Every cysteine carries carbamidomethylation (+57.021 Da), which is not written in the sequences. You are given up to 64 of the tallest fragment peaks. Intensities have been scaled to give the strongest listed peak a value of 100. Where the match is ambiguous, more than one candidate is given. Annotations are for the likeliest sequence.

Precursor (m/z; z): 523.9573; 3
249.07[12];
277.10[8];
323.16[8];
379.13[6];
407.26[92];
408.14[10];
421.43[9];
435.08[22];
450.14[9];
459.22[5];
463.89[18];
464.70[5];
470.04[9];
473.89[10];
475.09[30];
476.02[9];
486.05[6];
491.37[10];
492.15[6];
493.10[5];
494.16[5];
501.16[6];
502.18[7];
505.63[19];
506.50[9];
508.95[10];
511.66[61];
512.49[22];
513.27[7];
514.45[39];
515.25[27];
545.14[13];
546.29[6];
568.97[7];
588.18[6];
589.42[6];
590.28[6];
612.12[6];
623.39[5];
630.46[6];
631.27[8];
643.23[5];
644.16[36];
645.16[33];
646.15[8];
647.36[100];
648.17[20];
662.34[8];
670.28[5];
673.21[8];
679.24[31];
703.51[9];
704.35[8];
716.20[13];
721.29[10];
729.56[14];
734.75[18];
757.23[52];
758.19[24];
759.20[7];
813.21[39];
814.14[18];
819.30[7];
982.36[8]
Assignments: 323.16 [y5++ or b6++], 379.13 [b7++], 407.26 [y7++], 463.89 [y8++], 475.09 [y3], 476.02 [y3 M+1], 545.14 [b5], 546.29 [b5 M+1], 588.18 [y4], 644.16 [b6], 645.16 [y5], 646.15 [y5 M+1], 716.20 [y6], 721.29 [y13++], 757.23 [b7], 758.19 [b7 M+1], 813.21 [y7], 814.14 [y7 M+1], 982.36 [b10]
Interpretation: KGDMIVLPAGIYHR - very high, 99%
Formula: C71H116N20O18S | Error: +0.2 ppm | Backbone bonds with an ion: 8 of 13 | Source protein: Acireductone dioxygenase (KP509_20G035400, A0A8T2SEE5)

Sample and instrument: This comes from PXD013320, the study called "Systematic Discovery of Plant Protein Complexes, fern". The sample derives from Ceratopteris richardii. The sample: run type: fraction series; material: frond extract; extract: native extract, size exclusion chromatography. Enzyme used for proteolysis: trypsin. Source instrument: Orbitrap Fusion. MS2 resolution: low (0.5 m/z tolerance).